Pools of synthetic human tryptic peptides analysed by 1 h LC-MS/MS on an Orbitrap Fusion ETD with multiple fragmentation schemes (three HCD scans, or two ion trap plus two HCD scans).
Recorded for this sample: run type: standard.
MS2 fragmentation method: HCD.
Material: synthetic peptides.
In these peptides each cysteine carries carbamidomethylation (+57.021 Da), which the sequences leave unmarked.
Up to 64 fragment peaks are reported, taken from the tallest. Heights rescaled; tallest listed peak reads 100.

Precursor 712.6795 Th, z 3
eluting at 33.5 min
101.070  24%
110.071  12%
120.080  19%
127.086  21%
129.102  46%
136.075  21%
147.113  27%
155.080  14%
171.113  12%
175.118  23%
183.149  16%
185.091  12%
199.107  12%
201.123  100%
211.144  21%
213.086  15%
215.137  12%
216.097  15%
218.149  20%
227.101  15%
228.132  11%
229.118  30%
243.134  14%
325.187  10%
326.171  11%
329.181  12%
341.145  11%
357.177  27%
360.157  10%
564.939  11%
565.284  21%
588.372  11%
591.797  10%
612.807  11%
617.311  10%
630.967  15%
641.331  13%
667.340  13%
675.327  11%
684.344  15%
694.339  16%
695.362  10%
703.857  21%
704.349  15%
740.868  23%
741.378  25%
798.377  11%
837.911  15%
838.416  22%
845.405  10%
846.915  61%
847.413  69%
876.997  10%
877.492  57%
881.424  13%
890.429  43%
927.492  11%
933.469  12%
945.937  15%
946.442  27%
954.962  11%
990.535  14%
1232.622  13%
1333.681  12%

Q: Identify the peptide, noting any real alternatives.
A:
#1 DLQSPDFTTGFHSDKIEAK (confident)

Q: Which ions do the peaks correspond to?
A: 147.11 is y(1)+, 218.15 is y(2)+, 588.37 is y(5)+, 927.49 is y(8)+, 1232.62 is y(11)+, 1333.68 is y(12)+, 667.34 is y(12)++, 740.87 is y(13)++, 846.92 is y(15)++, 890.43 is y(16)++, 229.12 is b(2)+, 357.18 is b(3)+, 129.10 is y(1)-H2O+, 837.91 is y(15)-H2O++, 881.42 is y(16)-H2O++, 945.94 is y(17)-NH3++, 201.12 is a(2)+, 329.18 is a(3)+, 185.09 is int(SP), 213.09 is int(PD), 215.14 is int(IE-CO), 216.10 is int(QS), 243.13 is int(IE), 360.16 is int(PDF), 101.07 is imm Q, 110.07 is imm H, 120.08 is imm F, 838.42 is y(15)-H2O++ iso1, 847.41 is y(15)++ iso1, 946.44 is y(17)-NH3++ iso1

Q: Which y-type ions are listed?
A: y1, y2, y5, y8, y11, y12, y13, y15 and y16.

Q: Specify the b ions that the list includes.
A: b2 and b3.

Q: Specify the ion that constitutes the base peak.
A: You are looking at a(2)+ at m/z 201.123, which corresponds to the first 2 residues (DL), charge 1+, minus CO.